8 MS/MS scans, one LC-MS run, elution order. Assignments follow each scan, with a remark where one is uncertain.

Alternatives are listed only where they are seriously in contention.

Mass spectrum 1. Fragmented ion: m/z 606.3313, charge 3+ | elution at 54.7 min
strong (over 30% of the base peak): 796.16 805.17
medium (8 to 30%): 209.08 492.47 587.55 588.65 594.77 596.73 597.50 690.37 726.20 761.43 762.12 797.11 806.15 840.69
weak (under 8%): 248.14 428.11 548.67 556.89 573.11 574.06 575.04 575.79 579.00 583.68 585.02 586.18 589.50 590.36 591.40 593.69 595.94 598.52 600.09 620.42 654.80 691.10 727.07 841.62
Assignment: HASAAAVPESSKPRPGVR
Reliability: 99%
Fragment ions:
428.11: y4
492.47: y9^2+
556.89: y10^2+ +E
654.80: y12^2+ +VP
690.37: y13^2+ +A
726.20: y14^2+ +A
761.43: y15^2+ +A
805.17: y16^2+ +S
840.69: y17^2+ +A
209.08: b2 +HA
796.16: y16-H2O^2+
590.36: b7-H2O
596.73: y11-H2O^2+ or y11-NH3^2+

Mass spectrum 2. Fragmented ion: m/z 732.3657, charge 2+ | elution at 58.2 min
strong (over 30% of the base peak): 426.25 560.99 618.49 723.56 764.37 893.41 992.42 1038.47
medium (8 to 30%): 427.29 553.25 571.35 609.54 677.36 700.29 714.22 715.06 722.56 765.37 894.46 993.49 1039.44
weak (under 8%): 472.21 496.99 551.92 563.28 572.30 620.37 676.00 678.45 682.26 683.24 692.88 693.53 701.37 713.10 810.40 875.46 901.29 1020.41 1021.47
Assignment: LDDKVESGGHPGPR
Reliability: 99%
Fragment ions:
426.25: y4
563.28: y5 +H
620.37: y6 +G
677.36: y7 +G
764.37: y8 +S
893.41: y9 +E
992.42: y10 +V
560.99: y11^2+ +K
618.49: y12^2+ +D
676.00: y13^2+ +D
472.21: b4
571.35: b5 +V
700.29: b6 +E
901.29: b9 +SGG
1038.47: b10 +H
875.46: y9-H2O
609.54: y12-H2O^2+
553.25: b5-H2O
682.26: b6-H2O
1020.41: b10-H2O
723.56: precursor-H2O^2+
427.29: y4 13C
572.30: b5 13C
678.45: y7 13C
701.37: b6 13C
765.37: y8 13C
894.46: y9 13C
993.49: y10 13C
1039.44: b10 13C

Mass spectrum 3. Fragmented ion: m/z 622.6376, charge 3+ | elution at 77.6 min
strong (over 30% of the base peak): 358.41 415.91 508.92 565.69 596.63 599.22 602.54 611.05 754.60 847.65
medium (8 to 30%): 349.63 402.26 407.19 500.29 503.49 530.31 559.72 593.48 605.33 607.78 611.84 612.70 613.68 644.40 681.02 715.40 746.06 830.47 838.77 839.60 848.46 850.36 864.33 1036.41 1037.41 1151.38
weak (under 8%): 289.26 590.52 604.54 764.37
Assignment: ATGEFTKDADDANKLNR
Reliability: 99%
Fragment ions:
289.26: y2 +NR
402.26: y3 +L
530.31: y4 +K
644.40: y5 +N
715.40: y6 +A
358.41: y6^2+
830.47: y7 +D
415.91: y7^2+
508.92: y9^2+ +AD
681.02: y12^2+ +TKD
754.60: y13^2+ +F
503.49: y13^3+
847.65: y15^2+ +GE
599.22: y16^3+ +T
850.36: b8
1036.41: b10 +AD
1151.38: b11 +D
1037.41: b10 13C

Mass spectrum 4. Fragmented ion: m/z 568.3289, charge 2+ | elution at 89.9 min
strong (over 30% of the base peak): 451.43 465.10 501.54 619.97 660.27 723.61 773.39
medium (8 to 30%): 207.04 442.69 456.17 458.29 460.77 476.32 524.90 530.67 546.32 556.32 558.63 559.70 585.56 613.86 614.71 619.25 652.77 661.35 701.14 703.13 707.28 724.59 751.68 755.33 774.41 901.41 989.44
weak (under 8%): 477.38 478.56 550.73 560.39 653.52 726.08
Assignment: SFKINSQLAK
Reliability: 99%
Fragment ions:
546.32: y5
660.27: y6 +N
773.39: y7 +I
451.43: y8^2+ +K
524.90: y9^2+ +F
476.32: b4
989.44: b9
755.33: y7-H2O
458.29: b4-H2O
207.04: a2
901.41: y8 or b8-NH3
477.38: b4 13C
661.35: y6 13C
774.41: y7 13C

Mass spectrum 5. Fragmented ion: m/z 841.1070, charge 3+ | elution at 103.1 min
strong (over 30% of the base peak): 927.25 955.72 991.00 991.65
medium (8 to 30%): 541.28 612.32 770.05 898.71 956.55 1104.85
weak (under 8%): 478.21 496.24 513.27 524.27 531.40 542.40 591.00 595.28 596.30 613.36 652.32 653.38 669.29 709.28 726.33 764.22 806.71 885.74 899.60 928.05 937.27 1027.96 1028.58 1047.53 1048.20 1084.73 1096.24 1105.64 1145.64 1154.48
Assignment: DVVNLAGGPSYTVELGRFDGLVSR
Reliability: 90%
Fragment ions:
898.71: y16^2+
927.25: y17^2+ +G
955.72: y18^2+ +G
991.00: y19^2+ +A
1047.53: y20^2+ +L
1104.85: y21^2+ +N
1154.48: y22^2+ +V
770.05: y22^3+
541.28: b5
612.32: b6 +A
669.29: b7 +G
726.33: b8 +G
524.27: b5-NH3
595.28: b6-NH3
652.32: b7-NH3
542.40: b5 13C
596.30: b6-NH3 13C
613.36: b6 13C
653.38: b7-NH3 13C

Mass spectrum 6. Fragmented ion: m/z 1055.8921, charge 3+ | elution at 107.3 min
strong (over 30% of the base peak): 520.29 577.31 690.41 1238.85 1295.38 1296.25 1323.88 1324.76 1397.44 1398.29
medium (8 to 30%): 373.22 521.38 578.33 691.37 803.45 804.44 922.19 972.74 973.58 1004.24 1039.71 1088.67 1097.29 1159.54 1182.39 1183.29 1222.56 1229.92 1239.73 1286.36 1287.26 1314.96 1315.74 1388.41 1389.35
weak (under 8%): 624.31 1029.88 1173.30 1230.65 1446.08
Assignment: M(ox)GAPPKSDVPIITPNELTEADGLLLGFPTR
Reliability: 85%
Fragment ions:
373.22: y3 +PTR
520.29: y4 +F
577.31: y5 +G
690.41: y6 +L
803.45: y7 +L
973.58: y9 +GL
1088.67: y10 +D
1159.54: y11 +A
922.19: y17^2+
972.74: y18^2+ +T
1222.56: b12
1004.24: b19^2+
1039.71: b20^2+ +A
1097.29: b21^2+ +D
1182.39: b23^2+ +GL
1238.85: b24^2+ +L
1295.38: b25^2+ +L
1323.88: b26^2+ +G
1173.30: b23-H2O^2+
1229.92: b24-H2O^2+
1286.36: b25-H2O^2+
1314.96: b26-H2O^2+
1388.41: b27-H2O^2+ or y26-H2O^2+
1397.44: y26^2+ or b27^2+
521.38: y4 13C
578.33: y5 13C
691.37: y6 13C
804.44: y7 13C

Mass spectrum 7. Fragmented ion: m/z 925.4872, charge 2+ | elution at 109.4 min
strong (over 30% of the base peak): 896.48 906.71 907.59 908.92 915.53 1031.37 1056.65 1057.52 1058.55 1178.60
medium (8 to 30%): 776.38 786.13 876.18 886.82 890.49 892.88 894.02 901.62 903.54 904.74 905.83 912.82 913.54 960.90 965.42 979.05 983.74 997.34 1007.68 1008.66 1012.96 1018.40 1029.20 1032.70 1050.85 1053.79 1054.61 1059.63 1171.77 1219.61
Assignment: SGGDQNLFVLDFITPVK
Reliability: 60%
Fragment ions:
1178.60: y10
1031.37: y9 or b10

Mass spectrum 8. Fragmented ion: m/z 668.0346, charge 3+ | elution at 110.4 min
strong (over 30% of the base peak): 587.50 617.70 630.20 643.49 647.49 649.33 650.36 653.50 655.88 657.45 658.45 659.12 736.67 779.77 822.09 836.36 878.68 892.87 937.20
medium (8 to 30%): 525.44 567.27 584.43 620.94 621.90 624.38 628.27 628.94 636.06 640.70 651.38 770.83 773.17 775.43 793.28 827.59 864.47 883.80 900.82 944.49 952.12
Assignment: VFLPAEEGVESTIWLLAK
Reliability: 90%
Fragment ions:
822.09: y15^2+
878.68: y16^2+ +L
952.12: y17^2+ +F
657.45: b6
779.77: b14^2+
836.36: b15^2+ +L
892.87: b16^2+ +L
630.20: y5 or b12^2+
827.59: b15-H2O^2+ or y7-NH3

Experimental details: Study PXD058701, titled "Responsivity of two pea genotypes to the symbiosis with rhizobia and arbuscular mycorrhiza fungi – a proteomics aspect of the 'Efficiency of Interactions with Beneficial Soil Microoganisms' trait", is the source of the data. Species of origin: Lathyrus oleraceus. The study compares root proteome responses of a highly symbiotically responsive pea genotype (k-8274) and a low-responsive genotype (k-3358) grown in non-sterile soil. Plants were left uninoculated, given mineral nitrogen, inoculated with rhizobia, or co-inoculated with rhizobia and arbuscular mycorrhizal fungi, and roots were harvested after four weeks. This deposit holds only a subset of runs (control and rhizobia plus AMF). Recorded for this sample: strain: k-8274 (cv. Vendevil, highly responsive); material: root; treatment: Rhizobium leguminosarum bv. viciae RCAM 1026 + arbuscular mycorrhizal fungi; time: 4 weeks growth; medium: non-sterile soil. Digest: trypsin. Acquisition: CID on LTQ Orbitrap. Fragment m/z values are accurate only to about 0.5.